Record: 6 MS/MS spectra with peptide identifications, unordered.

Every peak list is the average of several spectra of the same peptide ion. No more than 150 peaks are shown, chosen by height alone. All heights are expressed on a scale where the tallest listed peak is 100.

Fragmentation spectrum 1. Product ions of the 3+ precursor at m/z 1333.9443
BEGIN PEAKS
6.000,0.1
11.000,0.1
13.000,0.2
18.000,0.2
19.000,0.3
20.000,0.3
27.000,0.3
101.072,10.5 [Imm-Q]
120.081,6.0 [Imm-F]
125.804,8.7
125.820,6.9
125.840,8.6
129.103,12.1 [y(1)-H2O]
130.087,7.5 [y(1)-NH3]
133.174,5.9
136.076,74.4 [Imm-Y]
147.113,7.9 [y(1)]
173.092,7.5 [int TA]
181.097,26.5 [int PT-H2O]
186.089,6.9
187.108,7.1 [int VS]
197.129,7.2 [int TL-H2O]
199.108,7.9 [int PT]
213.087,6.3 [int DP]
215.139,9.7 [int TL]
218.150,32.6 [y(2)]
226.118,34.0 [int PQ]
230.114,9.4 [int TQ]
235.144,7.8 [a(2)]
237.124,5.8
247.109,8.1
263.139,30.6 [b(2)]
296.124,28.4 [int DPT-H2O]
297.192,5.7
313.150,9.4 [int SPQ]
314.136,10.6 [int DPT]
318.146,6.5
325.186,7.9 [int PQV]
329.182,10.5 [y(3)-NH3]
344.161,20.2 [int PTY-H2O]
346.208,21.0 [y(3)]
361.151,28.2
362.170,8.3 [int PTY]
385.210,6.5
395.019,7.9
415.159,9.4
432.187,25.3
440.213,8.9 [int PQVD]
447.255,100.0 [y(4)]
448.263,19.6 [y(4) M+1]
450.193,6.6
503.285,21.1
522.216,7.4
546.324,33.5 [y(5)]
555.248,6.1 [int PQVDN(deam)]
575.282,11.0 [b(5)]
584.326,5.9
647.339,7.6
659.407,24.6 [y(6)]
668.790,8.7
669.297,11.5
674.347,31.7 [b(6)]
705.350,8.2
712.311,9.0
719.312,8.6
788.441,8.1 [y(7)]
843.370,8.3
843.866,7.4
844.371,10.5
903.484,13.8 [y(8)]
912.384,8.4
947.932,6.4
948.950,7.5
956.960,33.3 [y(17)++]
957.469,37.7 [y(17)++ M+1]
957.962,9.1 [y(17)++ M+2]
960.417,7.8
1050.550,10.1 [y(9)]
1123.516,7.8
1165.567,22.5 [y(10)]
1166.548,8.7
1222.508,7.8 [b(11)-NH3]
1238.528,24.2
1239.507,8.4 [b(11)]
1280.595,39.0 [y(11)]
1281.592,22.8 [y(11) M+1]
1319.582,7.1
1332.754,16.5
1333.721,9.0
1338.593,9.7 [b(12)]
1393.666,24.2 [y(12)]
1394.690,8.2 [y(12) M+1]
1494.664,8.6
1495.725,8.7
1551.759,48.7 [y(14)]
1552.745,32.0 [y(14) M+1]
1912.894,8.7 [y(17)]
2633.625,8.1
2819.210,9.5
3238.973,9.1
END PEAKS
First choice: YVSPQVDN(deam)GYDVAN(deam)YTAIDPTYGTLDDFDELVTQAK
Conf.: 99%

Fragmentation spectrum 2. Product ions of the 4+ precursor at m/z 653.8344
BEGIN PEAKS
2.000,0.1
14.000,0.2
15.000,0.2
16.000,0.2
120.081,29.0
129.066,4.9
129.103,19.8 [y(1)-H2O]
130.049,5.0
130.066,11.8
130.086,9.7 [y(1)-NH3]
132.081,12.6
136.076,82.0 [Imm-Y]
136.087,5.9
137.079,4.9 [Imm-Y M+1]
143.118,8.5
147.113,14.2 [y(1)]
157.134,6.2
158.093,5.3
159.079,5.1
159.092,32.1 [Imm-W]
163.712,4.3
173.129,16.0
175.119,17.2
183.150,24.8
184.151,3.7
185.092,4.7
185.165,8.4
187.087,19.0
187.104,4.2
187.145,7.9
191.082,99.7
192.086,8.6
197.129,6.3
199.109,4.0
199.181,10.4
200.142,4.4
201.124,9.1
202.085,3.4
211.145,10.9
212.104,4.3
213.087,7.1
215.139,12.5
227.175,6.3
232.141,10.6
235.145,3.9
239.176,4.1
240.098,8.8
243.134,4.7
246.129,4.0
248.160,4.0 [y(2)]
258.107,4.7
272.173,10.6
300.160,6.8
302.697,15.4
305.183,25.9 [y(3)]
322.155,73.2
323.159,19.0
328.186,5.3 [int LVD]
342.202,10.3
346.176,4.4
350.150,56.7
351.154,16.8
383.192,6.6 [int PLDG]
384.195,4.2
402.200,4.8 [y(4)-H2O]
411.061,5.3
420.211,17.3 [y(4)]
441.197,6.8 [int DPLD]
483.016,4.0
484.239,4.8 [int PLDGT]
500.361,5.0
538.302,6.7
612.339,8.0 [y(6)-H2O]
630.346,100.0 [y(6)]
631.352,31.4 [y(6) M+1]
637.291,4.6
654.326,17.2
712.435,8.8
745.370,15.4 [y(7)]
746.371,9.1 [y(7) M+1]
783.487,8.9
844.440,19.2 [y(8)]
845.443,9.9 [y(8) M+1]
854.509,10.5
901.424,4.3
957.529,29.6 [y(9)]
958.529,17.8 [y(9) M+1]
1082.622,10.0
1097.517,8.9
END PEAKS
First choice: WEVRQHWQRYWLVDPLDGTK
Conf.: 90%

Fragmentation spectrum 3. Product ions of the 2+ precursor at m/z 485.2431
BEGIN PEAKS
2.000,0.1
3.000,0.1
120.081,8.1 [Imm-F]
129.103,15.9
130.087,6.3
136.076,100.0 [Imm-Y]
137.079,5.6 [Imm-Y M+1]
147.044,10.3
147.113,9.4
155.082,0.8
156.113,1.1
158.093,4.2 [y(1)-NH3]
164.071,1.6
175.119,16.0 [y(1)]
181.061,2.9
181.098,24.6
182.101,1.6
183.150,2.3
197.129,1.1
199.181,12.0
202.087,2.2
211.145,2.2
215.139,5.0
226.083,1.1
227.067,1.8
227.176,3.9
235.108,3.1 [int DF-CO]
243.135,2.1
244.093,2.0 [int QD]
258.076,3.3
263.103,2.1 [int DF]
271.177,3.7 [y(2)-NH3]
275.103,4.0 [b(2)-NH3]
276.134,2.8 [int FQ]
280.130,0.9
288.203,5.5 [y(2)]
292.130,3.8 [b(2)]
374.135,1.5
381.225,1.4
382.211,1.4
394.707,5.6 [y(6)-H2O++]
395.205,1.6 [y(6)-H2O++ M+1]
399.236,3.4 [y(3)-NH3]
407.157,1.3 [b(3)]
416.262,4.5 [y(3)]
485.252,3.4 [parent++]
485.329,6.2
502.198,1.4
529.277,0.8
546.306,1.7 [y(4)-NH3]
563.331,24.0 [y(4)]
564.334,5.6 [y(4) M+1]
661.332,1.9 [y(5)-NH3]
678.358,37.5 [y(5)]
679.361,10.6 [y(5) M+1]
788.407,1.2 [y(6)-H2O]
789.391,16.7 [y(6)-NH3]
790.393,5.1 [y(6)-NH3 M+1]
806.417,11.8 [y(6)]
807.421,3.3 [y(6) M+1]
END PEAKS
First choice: YQDFQLR
Conf.: 99%

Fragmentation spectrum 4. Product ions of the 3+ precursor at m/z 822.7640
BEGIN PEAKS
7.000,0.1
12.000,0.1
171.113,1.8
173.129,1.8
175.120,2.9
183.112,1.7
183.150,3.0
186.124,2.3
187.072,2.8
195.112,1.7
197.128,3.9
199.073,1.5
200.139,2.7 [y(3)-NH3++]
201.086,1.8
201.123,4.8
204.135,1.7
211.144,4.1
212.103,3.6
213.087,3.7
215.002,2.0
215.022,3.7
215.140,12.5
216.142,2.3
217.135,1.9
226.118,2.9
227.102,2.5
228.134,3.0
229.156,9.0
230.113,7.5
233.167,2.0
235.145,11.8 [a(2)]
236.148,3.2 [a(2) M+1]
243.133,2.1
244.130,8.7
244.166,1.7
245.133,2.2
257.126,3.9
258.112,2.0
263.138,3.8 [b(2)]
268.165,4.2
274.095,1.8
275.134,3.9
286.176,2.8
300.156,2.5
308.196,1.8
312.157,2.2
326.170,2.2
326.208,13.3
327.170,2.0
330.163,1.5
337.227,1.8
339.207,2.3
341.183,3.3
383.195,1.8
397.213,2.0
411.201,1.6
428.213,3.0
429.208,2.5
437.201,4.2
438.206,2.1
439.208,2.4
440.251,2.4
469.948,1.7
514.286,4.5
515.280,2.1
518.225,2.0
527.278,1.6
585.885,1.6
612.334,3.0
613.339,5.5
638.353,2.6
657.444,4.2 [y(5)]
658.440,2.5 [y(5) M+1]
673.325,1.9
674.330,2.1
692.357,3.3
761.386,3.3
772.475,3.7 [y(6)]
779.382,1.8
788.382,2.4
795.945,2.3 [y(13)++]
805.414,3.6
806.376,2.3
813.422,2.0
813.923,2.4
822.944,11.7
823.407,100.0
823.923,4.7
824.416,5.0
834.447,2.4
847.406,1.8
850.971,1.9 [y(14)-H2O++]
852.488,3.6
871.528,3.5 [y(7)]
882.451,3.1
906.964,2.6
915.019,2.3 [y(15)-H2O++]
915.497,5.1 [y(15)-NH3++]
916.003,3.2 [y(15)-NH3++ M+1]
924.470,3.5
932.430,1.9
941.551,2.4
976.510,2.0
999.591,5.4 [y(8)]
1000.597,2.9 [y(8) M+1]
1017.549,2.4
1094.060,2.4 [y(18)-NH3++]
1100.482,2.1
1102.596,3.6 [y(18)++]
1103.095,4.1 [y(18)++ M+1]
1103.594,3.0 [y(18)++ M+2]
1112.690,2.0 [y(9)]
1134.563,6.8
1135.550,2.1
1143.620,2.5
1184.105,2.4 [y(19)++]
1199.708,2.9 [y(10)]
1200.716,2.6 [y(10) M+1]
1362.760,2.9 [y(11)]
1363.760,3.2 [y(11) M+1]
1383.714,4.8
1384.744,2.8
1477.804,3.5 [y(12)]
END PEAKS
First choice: VYGNWQQLN(deam)YSLQVDQLLRK
Conf.: 95%

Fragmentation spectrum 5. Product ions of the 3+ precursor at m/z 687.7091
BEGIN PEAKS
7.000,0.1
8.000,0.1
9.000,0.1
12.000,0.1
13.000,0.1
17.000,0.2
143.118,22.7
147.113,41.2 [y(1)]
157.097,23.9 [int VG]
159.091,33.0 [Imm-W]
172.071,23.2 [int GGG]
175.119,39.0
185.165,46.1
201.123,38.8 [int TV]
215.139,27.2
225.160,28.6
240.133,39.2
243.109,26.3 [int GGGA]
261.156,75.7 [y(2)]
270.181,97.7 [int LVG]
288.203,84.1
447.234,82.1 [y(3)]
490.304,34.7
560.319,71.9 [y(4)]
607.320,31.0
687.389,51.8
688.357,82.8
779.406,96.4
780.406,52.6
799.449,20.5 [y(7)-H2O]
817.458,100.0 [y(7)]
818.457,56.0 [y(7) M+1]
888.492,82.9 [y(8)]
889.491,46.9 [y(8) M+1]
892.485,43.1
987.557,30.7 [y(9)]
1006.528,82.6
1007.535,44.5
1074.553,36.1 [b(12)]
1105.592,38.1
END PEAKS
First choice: YGTNALLVGGGAVAGTVLWNK
Conf.: 90%

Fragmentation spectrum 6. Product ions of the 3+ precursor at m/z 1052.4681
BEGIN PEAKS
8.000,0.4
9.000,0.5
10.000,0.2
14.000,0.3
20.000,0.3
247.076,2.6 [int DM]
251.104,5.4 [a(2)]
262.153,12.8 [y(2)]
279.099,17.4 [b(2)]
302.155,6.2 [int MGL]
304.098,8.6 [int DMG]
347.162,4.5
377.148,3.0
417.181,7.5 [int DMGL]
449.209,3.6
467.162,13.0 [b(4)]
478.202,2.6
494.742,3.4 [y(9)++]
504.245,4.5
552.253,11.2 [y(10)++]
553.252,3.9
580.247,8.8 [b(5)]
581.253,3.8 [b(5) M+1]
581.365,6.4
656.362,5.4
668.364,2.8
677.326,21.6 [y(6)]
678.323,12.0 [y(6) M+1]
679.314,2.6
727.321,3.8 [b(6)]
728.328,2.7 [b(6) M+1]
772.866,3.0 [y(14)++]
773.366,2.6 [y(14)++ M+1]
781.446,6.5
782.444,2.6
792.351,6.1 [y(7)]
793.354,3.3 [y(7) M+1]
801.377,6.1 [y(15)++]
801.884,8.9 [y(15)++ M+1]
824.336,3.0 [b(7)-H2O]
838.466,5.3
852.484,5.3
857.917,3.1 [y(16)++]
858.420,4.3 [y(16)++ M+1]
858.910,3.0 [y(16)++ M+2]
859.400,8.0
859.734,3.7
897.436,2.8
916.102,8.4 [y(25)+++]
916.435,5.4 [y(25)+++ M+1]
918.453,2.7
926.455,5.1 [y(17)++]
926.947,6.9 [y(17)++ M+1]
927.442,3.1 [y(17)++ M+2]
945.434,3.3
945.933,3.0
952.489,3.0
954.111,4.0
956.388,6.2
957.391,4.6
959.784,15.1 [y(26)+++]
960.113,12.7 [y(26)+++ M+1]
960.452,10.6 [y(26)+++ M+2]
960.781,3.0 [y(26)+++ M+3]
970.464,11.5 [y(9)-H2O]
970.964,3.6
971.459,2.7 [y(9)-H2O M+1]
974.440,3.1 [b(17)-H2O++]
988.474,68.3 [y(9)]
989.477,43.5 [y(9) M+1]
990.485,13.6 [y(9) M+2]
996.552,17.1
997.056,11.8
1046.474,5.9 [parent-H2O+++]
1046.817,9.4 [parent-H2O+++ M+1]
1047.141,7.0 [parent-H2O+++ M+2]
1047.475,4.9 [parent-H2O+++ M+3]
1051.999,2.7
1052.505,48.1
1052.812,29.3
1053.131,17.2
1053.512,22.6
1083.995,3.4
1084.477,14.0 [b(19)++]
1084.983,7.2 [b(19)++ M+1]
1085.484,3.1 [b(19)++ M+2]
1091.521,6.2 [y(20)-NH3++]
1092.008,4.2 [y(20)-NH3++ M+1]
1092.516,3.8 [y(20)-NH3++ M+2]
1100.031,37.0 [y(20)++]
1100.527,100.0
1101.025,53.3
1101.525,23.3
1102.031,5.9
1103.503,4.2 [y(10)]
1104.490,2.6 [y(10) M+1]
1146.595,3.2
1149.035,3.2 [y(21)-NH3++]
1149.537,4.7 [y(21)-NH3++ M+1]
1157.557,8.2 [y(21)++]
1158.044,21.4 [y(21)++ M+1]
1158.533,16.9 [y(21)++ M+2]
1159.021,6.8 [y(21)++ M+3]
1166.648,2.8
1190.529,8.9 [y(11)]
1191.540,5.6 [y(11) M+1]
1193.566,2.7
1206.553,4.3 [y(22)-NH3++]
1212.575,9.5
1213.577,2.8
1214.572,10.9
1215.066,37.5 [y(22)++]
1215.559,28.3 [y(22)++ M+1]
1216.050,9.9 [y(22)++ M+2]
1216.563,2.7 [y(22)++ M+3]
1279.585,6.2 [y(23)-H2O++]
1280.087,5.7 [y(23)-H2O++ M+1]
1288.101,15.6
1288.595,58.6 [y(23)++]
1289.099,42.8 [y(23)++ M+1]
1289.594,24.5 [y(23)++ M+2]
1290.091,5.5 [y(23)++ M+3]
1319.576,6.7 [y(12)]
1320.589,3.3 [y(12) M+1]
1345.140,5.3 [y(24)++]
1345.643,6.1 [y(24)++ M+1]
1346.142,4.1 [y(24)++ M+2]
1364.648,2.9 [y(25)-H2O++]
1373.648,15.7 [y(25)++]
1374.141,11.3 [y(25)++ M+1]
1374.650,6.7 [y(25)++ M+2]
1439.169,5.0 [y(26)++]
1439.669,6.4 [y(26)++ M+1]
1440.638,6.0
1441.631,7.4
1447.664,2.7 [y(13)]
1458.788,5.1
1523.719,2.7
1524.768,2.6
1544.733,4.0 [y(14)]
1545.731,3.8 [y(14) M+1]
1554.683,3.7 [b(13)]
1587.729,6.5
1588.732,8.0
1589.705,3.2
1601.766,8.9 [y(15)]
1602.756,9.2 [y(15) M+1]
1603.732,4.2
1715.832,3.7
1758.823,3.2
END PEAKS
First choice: YDMGLFN(deam)DPYSHLGPKESDPVDTNAESR
Conf.: 99%

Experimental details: This one is from Escherichia coli. Spectra were acquired by HCD fragmentation.